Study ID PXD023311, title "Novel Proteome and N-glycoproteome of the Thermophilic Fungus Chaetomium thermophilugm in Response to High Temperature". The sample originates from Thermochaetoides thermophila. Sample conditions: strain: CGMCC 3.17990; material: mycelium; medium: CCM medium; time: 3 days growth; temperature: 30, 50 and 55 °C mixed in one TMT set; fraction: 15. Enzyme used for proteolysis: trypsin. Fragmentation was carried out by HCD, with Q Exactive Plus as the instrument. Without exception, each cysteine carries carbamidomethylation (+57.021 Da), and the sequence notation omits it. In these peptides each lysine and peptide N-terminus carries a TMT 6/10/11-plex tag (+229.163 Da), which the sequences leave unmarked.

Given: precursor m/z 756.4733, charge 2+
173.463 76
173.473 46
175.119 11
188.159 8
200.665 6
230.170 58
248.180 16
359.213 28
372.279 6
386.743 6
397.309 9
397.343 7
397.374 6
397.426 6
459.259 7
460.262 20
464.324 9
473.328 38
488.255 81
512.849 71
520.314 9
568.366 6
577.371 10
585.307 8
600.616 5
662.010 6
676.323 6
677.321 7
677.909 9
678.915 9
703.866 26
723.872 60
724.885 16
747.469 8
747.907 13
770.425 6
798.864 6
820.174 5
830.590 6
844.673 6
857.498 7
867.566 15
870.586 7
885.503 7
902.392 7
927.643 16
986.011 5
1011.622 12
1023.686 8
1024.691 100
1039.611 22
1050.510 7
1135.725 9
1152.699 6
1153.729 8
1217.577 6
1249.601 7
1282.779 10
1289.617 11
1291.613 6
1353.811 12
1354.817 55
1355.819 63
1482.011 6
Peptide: EEPPKPK 0.98
Modifications: only the fixed ones | Error: -0.5 ppm | Cleavages seen: 5 of 6 | Stretches of unproven order: P6-K7
Peaks accounted for: y_2 473.328 | y_3 830.590 | y_4 927.643 | y_4^2 464.324 | y_5 1024.691 | y_5^2 512.849 | y_6 1153.729 | y_6^2 577.371 | b_1 359.213 | b_2 488.255 | b_3 585.307 | b_5 1039.611 | b_5^2 520.314 | y_6-H2O 1135.725 | y_6-H2O^2 568.366 | a_2 460.262 | a_5 1011.622 | prec-H2O^2 747.469 | cleaved tag 230.170